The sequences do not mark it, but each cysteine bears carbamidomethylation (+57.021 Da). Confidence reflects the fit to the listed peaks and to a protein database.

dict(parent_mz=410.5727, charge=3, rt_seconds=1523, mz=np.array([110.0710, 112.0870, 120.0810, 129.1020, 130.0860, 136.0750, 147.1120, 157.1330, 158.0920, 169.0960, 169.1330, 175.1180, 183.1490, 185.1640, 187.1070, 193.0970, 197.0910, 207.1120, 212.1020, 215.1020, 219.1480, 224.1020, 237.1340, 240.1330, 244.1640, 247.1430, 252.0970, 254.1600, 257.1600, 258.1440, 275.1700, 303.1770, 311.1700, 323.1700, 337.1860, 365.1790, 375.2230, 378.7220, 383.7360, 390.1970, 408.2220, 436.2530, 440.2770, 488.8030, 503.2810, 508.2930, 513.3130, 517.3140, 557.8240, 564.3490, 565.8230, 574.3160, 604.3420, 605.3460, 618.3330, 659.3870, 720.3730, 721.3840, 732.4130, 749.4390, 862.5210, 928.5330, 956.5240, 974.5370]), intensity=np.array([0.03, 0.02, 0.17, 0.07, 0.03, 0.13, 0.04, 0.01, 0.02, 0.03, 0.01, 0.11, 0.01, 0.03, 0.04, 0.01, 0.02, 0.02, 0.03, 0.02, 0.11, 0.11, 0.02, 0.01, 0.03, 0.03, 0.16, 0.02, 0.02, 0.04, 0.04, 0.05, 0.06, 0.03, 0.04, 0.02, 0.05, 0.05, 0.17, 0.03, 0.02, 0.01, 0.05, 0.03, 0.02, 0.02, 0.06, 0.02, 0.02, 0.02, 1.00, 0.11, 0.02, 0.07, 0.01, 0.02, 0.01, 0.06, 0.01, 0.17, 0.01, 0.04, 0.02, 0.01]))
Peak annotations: 112.0870 imm R-NH3, 158.0920 y1-NH3+, 169.0960 a2+, 175.1180 y1+, 197.0910 b2+, 252.0970 int D(-h2o)GP, 254.1600 int PR, 257.1600 y4++, 365.1790 int D(-h2o)GPL, 375.2230 y6-NH3++, 383.7360 y6++, 440.2770 y7++, 488.8030 y8++, 513.3130 y4+, 517.3140 y9++, 565.8230 y10++, 749.4390 y6-NH3+, 862.5210 y7-NH3+
Ranked matches:
1. VD(-h2o)GPLPRPQLR, probability 90%
Precursor mass error: -6.3 ppm
Intensity explained: 52%
Cleavages seen: 7 of 10
Stretches of unproven order: P6-R7, P8-L10

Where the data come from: Proteins were proteolysed with trypsin. Measurements were performed with Q Exactive HF-X as the instrument.